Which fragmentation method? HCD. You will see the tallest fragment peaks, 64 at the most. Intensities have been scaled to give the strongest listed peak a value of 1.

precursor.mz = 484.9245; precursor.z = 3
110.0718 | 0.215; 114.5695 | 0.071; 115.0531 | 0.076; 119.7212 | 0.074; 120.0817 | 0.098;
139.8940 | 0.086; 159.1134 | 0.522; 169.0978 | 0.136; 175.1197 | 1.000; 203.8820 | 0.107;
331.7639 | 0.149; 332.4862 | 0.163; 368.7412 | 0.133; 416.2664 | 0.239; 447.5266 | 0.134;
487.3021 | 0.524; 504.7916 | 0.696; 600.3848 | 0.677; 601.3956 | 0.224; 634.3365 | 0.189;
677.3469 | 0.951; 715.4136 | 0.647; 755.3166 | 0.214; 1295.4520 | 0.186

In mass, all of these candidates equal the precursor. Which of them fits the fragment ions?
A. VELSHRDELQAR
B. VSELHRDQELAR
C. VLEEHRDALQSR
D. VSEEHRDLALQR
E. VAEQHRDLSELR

D, peptide VSEEHRDLALQR.

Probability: 99%
Matched peaks: y1 +R = 175.1197, y3 +LQ = 416.2664, y4 +A = 487.3021, y5 +L = 600.3848, y6 +D = 715.4136, y8++ +HR = 504.7916, y11++ +SEE = 677.3469, b2-H2O = 169.0978, a2 = 159.1134, immonium H = 110.0718